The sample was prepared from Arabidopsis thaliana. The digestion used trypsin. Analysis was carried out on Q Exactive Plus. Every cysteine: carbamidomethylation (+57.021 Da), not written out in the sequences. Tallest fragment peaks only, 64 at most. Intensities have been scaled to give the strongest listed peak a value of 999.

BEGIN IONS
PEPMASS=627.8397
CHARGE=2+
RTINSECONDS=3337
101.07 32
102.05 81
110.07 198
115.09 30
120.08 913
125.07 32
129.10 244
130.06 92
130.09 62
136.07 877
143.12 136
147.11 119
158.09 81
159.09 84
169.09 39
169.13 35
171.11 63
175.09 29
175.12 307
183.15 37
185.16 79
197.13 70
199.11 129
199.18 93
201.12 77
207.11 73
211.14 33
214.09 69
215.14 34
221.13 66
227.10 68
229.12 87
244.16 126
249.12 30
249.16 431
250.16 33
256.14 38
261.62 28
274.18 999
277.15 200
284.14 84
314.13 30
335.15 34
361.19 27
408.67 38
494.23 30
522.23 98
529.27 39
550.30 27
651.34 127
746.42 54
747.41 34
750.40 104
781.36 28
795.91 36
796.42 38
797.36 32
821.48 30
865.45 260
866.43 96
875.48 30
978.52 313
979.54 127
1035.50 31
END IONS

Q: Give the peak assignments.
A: 175.12: y1 +R; 550.30: y4 +EVF; 651.34: y5 +T; 750.40: y6 +V; 865.45: y7 +D; 978.52: y8 +I; 277.15: b2 +YL; 158.09: y1-NH3; 249.16: a2; 201.12: int VT; 229.12: int ID; 102.05: Imm-E; 120.08: Imm-F; 136.07: Imm-Y

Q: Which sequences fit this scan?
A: YLIDVTEVFR
Posterior probability: 99%

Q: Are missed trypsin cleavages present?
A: None present.

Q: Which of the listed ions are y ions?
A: y1, y4, y5, y6, y7 and y8.

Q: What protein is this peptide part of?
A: Protein cornichon homolog 1 (At3g12180, Q9C7D7), residues 92 to 101 (shared; other genes: 1).